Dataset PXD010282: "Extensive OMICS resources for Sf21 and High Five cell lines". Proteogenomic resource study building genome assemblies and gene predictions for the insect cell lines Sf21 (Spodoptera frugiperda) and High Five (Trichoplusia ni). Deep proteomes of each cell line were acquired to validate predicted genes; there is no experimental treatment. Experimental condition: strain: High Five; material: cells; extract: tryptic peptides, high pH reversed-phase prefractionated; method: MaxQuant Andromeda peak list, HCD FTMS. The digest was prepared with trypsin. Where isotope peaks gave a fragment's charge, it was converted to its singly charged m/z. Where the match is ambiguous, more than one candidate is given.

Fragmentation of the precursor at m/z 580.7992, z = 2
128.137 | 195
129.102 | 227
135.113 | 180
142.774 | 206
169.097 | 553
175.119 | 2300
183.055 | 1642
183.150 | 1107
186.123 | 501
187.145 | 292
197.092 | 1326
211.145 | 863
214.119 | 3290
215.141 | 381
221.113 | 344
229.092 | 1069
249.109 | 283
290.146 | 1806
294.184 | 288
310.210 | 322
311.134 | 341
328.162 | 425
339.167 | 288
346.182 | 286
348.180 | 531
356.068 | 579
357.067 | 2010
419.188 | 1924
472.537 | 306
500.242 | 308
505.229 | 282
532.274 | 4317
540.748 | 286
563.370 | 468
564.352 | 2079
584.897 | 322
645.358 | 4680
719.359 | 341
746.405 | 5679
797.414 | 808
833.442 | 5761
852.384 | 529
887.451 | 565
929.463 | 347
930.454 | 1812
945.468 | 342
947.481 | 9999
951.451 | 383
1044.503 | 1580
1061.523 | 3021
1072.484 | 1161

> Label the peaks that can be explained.
175.12: y(1), 290.15: y(2), 419.19: y(3), 532.27: y(4), 645.36: y(5), 746.41: y(6), 833.44: y(7), 947.48: y(8), 1061.52: y(9), 214.12: b(2), 328.16: b(3), 929.46: y(8)-H2O, 930.45: y(8)-NH3, 1044.50: y(9)-NH3, 197.09: b(2)-NH3, 311.13: b(3)-NH3, 186.12: a(2), 187.15: TL-CO internal, 215.14: TL internal, 229.09: NN internal

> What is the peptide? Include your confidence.
1. VNNSTLLEDR (confidence 0.99)

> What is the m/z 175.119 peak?
Peak m/z 175.119 -> y(1): the last residue (R), charge 1+.

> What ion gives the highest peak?
You are looking at y(8) at m/z 947.481, which corresponds to the last 8 residues (NSTLLEDR), charge 1+.